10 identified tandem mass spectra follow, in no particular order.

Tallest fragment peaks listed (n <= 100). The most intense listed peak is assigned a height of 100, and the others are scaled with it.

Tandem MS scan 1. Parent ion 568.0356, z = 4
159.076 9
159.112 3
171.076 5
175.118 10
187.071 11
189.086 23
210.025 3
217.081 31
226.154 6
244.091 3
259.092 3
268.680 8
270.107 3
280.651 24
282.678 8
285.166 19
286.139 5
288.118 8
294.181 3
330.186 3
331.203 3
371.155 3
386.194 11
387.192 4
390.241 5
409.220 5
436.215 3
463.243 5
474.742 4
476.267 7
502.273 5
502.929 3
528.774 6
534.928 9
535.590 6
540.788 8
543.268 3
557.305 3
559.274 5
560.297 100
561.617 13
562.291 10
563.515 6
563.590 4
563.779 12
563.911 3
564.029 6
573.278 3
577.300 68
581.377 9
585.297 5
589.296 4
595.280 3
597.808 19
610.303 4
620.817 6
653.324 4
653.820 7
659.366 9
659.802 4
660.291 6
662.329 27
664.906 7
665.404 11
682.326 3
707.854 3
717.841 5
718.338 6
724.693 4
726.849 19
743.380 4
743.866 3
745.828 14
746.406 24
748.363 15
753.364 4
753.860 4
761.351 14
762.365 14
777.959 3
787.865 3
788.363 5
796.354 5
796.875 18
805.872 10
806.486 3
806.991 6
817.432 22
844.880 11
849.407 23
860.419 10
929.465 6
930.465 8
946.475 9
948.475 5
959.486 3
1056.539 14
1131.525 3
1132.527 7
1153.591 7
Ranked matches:
1. PKKVQPTGDENEEASVPC[Carbamidomethyl]KR	0.99
Fragment assignments:
TG internal	159.076
y1	175.118
b2	226.154
EN internal	244.091
EE internal	259.092
EAS-H2O internal	270.107
y4++	280.651
b5-NH3++	282.678
EAS internal	288.118
y5++	330.186
b6-NH3++	331.203
PTGD internal	371.155
EASV internal	387.192
b7++	390.241
y7++	409.220
y3	463.243
b9++	476.267
b10++	540.788
y4-NH3	543.268
y4	560.297
y15+++	563.590
prec-NH3++++	563.779
prec-NH3++++ M+1	564.029
b5	581.377
b11-NH3++	589.296
y10++	595.280
b11++	597.808
b12-H2O++	653.324
b12-NH3++	653.820
y5	659.366
y11++	659.802
b12++	662.329
b13-H2O++	717.841
b13-NH3++	718.338
y19+++	724.693
b13++	726.849
y13++	745.828
b14-H2O++	753.364
b14-NH3++	753.860
b14++	762.365
y14++	796.354
b15-H2O++	796.875
y7	817.432
y15++	844.880
y8	946.475

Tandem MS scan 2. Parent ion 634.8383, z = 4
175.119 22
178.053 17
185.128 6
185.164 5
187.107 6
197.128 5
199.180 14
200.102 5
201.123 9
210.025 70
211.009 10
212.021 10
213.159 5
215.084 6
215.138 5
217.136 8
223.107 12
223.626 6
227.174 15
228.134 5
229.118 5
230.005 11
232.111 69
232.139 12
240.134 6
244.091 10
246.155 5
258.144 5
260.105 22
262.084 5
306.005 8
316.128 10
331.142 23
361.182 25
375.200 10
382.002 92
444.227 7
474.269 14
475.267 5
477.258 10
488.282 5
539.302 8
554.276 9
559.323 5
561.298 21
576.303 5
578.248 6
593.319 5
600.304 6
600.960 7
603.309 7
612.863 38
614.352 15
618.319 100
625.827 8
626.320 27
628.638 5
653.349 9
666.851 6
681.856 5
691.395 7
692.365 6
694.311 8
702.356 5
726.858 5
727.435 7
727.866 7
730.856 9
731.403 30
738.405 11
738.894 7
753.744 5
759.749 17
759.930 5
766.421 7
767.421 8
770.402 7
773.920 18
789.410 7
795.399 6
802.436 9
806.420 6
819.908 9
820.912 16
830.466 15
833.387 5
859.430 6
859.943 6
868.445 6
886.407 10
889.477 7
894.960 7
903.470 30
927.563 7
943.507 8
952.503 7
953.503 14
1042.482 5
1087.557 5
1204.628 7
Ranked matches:
1. C[Carbamidomethyl]VAIFKDKQNKPTGFALGSIEGR	0.99
Fragment assignments:
y1	175.119
a2	232.111
y2	232.139
LGS-H2O internal	240.134
LGS internal	258.144
b2	260.105
b3	331.142
y3	361.182
b4	444.227
y4	474.269
y4 M+1	475.267
b12+++	477.258
y5	561.298
y6-H2O	600.304
y6	618.319
b11++	666.851
b6-NH3	702.356
y7	731.403
y21+++	759.749
y8	802.436
b15-NH3++	859.430
b15-NH3++ M+1	859.943
b16-NH3++	894.960
b16++	903.470

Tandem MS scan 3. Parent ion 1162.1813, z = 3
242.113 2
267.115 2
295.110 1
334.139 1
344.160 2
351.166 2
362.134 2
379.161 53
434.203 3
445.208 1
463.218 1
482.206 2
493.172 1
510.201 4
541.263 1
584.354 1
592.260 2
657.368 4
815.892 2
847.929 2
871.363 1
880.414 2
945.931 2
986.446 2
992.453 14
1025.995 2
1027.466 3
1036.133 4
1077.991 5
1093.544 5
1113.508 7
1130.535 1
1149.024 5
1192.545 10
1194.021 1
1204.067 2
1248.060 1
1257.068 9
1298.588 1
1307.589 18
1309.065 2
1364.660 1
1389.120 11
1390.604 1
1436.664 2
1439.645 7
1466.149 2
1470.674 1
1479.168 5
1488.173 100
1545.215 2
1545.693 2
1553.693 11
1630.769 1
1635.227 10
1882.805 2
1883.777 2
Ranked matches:
1. SQYMPTYTESAATYMEHERDC[Carbamidomethyl]YIPTVQGR	0.99
Fragment assignments:
YM-CO internal	267.115
YM internal	295.110
a3	351.166
b3-NH3	362.134
b3	379.161
PTYT internal	463.218
a4	482.206
b4-NH3	493.172
b4	510.201
PTYTE internal	592.260
y6	657.368
y13++	815.892
b7	871.363
y14++	880.414
y15++	945.931
y16++	1027.466
y26+++	1036.133
y17++	1077.991
y9	1093.544
y18++	1113.508
y19++	1149.024
y20++	1192.545
y21-H2O++	1248.060
y21++	1257.068
y22-H2O++	1298.588
y22++	1307.589
y23++	1389.120
y24++	1439.645
y25-H2O++	1479.168
y25++	1488.173
y26++	1553.693
y13	1630.769
y27++	1635.227

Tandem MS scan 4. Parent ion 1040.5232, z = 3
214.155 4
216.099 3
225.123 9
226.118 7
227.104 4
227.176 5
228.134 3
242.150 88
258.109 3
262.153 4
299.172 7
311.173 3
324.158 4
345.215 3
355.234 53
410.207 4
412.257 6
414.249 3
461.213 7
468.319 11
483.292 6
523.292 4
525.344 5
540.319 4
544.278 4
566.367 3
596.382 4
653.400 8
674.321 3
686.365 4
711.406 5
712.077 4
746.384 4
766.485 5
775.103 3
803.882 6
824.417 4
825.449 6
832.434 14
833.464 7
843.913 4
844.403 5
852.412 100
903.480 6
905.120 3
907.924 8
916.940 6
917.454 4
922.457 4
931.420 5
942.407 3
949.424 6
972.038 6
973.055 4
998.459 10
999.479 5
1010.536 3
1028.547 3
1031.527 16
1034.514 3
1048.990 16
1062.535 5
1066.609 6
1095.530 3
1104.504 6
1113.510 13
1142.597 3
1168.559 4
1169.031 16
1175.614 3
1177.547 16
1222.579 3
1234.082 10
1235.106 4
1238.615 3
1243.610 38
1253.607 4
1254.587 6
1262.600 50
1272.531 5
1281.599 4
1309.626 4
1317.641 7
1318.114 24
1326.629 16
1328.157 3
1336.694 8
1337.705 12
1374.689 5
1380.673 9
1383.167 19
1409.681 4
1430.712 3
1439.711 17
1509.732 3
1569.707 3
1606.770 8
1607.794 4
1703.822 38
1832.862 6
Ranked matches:
1. IQILQGLQETYEPPEHPDQAPC[Carbamidomethyl]SLISR	0.99
Fragment assignments:
a2	214.155
b2-NH3	225.123
EP internal	227.104
IL internal	227.176
b2	242.150
QE internal	258.109
y2	262.153
LQG internal	299.172
EPP internal	324.158
b3	355.234
ILQG internal	412.257
PPEH internal	461.213
b4	468.319
QILQ internal	483.292
b5	596.382
b6	653.400
b7	766.485
y14++	803.882
y7	832.434
y15-NH3++	843.913
y15-NH3++ M+1	844.403
y15++	852.412
y8	903.480
y16-H2O++	907.924
y16++	916.940
y16++ M+1	917.454
y24+++	922.457
y17++	998.459
y9	1031.527
prec-H2O+++	1034.514
y18++	1048.990
y19-H2O++	1104.504
y19++	1113.510
y20-H2O++	1168.559
y20-NH3++	1169.031
y20++	1177.547
y21++	1234.082
y11	1243.610
y22-H2O++	1253.607
y22++	1262.600
y23-H2O++	1317.641
y23-NH3++	1318.114
y23++	1326.629
y12	1380.673
y24++	1383.167
y25-H2O++	1430.712
y25++	1439.711
y13	1509.732
y14	1606.770
y14 M+1	1607.794
y15	1703.822
y16	1832.862

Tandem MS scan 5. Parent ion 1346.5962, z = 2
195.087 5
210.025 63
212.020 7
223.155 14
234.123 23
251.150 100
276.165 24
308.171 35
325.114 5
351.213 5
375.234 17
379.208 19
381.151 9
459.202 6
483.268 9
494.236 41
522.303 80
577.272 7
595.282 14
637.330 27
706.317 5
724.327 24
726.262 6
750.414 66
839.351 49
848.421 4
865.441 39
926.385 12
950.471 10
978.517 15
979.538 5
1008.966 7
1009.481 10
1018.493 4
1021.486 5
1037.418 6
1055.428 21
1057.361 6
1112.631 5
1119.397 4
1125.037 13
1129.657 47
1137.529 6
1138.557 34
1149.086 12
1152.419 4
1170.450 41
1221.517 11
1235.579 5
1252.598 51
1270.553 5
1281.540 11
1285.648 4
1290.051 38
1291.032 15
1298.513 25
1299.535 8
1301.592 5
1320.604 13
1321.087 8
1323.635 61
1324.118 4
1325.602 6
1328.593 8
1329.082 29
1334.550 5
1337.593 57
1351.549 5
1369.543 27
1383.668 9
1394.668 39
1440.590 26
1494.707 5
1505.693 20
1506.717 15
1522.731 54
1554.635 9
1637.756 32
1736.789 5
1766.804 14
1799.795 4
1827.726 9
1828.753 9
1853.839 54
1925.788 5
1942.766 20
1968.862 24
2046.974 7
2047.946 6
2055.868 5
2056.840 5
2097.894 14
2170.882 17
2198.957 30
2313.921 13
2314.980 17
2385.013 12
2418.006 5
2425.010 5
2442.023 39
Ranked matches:
1. LHGADTEDSEDQAANC[Carbamidomethyl]LDLDFVTR	0.99
Fragment assignments:
HG internal	195.087
a2	223.155
b2	251.150
y2	276.165
b3	308.171
a4	351.213
y3	375.234
b4	379.208
HGAD internal	381.151
ANC[Carbamidomethyl]L internal	459.202
b5	494.236
y4	522.303
b6-H2O	577.272
b6	595.282
y5	637.330
b7-H2O	706.317
b7	724.327
y6	750.414
b8	839.351
y7-NH3	848.421
y7	865.441
b9	926.385
y8	978.517
b10-H2O	1037.418
b10	1055.428
y9	1138.557
b11	1170.450
y22++	1221.517
y10-NH3	1235.579
y10	1252.598
y23-NH3++	1281.540
y23++	1290.051
b12	1298.513
b12 M+1	1299.535
y11	1323.635
prec-H2O++	1337.593
b13-H2O	1351.549
b13	1369.543
y12	1394.668
b14	1440.590
y13-NH3	1505.693
y13-NH3 M+1	1506.717
y13	1522.731
b15	1554.635
y14	1637.756
y15	1766.804
b17	1827.726
b17 M+1	1828.753
y16	1853.839
b18	1942.766
y17	1968.862
b19	2055.868
b19 M+1	2056.840
y18	2097.894
b20	2170.882
y19	2198.957
y21	2385.013
y22-NH3	2425.010
y22	2442.023

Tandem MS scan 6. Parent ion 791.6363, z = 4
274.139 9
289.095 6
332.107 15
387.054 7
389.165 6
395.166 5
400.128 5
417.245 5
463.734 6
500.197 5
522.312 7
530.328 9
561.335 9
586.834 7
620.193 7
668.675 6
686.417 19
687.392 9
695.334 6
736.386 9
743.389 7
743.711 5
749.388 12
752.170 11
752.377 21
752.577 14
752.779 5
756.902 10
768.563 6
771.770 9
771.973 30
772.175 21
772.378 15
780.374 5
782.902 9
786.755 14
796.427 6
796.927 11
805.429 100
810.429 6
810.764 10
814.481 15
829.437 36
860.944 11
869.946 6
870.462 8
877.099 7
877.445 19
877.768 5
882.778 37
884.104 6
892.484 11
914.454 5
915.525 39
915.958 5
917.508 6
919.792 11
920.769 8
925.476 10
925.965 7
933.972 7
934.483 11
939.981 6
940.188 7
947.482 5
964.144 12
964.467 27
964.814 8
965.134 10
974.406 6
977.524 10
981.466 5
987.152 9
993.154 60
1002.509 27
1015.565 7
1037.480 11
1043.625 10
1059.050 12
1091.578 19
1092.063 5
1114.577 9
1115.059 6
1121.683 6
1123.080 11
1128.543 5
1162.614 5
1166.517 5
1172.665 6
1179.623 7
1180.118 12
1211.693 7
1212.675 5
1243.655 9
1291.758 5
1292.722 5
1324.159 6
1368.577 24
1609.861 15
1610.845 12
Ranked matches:
1. SVSDEC[Carbamidomethyl]GALQIHQEPPNEEKTQGVLLER	0.99
Fragment assignments:
b3	274.139
C[Carbamidomethyl]GA internal	289.095
SDE internal	332.107
b4	389.165
HQE internal	395.166
y3	417.245
b5-H2O	500.197
y9++	522.312
y4	530.328
y10++	586.834
y17+++	668.675
y6	686.417
PPNEEK internal	695.334
y13++	756.902
y20+++	786.755
y14-H2O++	796.427
y14-H2O++ M+1	796.927
y14++	805.429
y21+++	810.429
y21+++ M+1	810.764
y7	814.481
y22+++	829.437
y15-H2O++	860.944
y15++	869.946
y15++ M+1	870.462
y23+++	882.778
y8	915.525
y16-NH3++	925.476
y16-NH3++ M+1	925.965
y16++	933.972
y16++ M+1	934.483
y25+++	964.144
y25+++ M+1	964.467
y25+++ M+2	964.814
y25+++ M+3	965.134
y26+++	993.154
y17++	1002.509
y9	1043.625
y18++	1059.050
y19-NH3++	1114.577
y19++	1123.080
b21-H2O++	1166.517
y10	1172.665
y20++	1179.623
y20++ M+1	1180.118
y22++	1243.655
y14	1609.861
y14 M+1	1610.845

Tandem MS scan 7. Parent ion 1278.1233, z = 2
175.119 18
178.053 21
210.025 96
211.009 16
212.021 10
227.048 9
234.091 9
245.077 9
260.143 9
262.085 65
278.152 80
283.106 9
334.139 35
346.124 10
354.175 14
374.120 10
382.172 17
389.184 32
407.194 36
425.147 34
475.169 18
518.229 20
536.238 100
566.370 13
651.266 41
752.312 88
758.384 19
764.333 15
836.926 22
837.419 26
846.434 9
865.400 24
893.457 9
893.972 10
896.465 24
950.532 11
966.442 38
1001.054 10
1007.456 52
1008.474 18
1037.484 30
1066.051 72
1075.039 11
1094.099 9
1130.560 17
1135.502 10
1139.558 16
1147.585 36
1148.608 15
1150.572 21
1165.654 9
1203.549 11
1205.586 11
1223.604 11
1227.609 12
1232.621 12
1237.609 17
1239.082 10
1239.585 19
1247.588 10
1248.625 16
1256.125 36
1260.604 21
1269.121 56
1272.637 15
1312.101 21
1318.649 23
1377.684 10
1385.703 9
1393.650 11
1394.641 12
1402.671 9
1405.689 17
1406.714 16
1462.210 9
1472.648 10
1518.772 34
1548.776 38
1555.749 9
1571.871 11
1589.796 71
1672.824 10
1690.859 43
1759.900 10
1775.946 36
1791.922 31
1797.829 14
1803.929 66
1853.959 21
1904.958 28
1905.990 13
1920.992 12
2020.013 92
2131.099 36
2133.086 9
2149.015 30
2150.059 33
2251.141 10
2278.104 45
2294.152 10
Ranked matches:
1. TC[Carbamidomethyl]YPLESRPTLSLATITDEEMK	0.99
Fragment assignments:
a2	234.091
DE internal	245.077
y2-H2O	260.143
b2	262.085
y2	278.152
TDE internal	346.124
DEE internal	374.120
y3-H2O	389.184
y3	407.194
b3	425.147
TDEE internal	475.169
y4-H2O	518.229
y4	536.238
y5	651.266
y6	752.312
b6	764.333
b15-H2O++	836.926
b15-NH3++	837.419
y7	865.400
b16-H2O++	893.457
b16-NH3++	893.972
y16++	896.465
y8	966.442
b8	1007.456
b8 M+1	1008.474
y9	1037.484
y19++	1066.051
b19++	1075.039
b20-H2O++	1130.560
b20++	1139.558
y20++	1147.585
y10	1150.572
b10	1205.586
y21++	1227.609
y11	1237.609
prec-H2O++	1269.121
b11	1318.649
a12	1377.684
b12	1405.689
b12 M+1	1406.714
b13	1518.772
y14	1548.776
b14	1589.796
b15-H2O	1672.824
b15	1690.859
a16	1775.946
y16	1791.922
b16	1803.929
b17	1904.958
b17 M+1	1905.990
y17	1920.992
b18	2020.013
y19	2131.099
b19	2149.015
b20	2278.104
y20	2294.152

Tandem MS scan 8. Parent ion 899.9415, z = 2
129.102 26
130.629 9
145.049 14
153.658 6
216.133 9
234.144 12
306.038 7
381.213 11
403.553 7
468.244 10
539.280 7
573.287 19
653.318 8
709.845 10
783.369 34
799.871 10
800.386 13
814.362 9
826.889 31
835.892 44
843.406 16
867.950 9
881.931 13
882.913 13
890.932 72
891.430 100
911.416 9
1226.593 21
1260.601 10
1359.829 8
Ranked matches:
1. ISKEDC[Carbamidomethyl]RKENASFSK	0.99
Fragment assignments:
y1-H2O	129.102
y2-H2O	216.133
y2	234.144
y3	381.213
y4	468.244
y5	539.280
b5	573.287
y6	653.318
b12++	709.845
b13++	783.369
y13++	799.871
y13++ M+1	800.386
b14++	826.889
y14++	843.406
prec-H2O++	890.932
prec-NH3++	891.430
y10	1226.593
b10	1260.601

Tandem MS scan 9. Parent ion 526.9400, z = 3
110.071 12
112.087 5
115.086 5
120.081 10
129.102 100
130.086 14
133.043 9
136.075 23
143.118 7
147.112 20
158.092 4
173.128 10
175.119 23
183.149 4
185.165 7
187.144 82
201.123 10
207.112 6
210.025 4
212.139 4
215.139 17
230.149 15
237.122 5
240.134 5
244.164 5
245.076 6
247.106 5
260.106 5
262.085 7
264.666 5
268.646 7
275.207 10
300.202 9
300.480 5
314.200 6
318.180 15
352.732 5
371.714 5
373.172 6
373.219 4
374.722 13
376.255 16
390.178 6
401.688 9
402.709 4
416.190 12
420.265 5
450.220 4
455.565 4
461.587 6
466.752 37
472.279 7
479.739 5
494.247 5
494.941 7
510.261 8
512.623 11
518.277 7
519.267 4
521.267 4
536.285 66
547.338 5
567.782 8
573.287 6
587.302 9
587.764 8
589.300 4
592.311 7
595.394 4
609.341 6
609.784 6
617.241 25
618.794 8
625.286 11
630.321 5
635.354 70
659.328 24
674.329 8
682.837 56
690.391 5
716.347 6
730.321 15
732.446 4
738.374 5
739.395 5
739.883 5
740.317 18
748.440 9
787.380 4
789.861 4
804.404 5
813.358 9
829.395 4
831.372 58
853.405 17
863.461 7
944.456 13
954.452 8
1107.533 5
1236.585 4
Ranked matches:
1. TLKEDEDIVC[Carbamidomethyl]TKK	0.99
Fragment assignments:
y1-H2O	129.102
y1-NH3	130.086
Imm-C(cam)	133.043
y1	147.112
a2	187.144
TK-H2O internal	212.139
b2	215.139
TK internal	230.149
ED internal	245.076
VC[Carbamidomethyl] internal	260.106
C[Carbamidomethyl]T internal	262.085
y4++	268.646
y2	275.207
y5++	318.180
KED internal	373.172
y6++	374.722
y3	376.255
C[Carbamidomethyl]TK internal	390.178
b7++	416.190
y11+++	455.565
b4	472.279
y4-H2O	518.277
prec-NH3+++	521.267
y4	536.285
b5	587.302
y10-H2O++	609.784
y10++	618.794
y5	635.354
y11-NH3++	674.329
y11++	682.837
b6	716.347
y6	748.440
b7-H2O	813.358
b7	831.372
y7	863.461
b8	944.456
y9	1107.533
y10	1236.585

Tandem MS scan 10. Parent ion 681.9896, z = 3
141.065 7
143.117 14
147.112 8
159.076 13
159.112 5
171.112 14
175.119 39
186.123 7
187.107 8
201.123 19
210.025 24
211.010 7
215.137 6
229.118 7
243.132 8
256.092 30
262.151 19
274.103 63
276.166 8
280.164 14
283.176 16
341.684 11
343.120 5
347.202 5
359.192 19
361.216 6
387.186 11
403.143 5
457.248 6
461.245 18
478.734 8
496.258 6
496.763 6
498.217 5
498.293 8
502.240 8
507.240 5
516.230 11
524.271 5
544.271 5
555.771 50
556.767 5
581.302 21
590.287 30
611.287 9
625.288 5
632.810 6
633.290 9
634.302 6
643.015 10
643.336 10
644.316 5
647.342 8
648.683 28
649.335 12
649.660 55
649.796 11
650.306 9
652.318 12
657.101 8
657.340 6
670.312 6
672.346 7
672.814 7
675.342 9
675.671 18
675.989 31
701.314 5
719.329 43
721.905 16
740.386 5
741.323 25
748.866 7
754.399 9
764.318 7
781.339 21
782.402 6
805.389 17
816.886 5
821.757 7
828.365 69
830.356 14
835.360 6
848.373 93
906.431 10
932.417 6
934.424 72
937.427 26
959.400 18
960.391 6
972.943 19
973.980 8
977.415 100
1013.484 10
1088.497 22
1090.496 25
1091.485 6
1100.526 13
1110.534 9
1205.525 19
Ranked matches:
1. VAYERGEEPGKSC[Carbamidomethyl]GYSVR	0.99
Fragment assignments:
a2	143.117
b2	171.112
y1	175.119
PGK internal	283.176
y3	361.216
y8++	478.734
y9++	507.240
y10++	555.771
y5	581.302
y11-H2O++	611.287
y16+++	625.288
b12++	652.318
prec-H2O+++	675.989
b7	805.389
y7	828.365
a8	906.431
b8	934.424
y16++	937.427
y17++	972.943
y9	1013.484
b10	1088.497
y10	1110.534

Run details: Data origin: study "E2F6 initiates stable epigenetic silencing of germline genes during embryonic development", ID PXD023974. The sample analysed here came from Mus musculus. Sample details: strain: E14TG2a embryonic stem cells; material: nuclear extract; genotype: 3xHA-E2F6 expressing; treatment: anti-HA immunoprecipitation. What were the spectra measured on? Q Exactive Plus.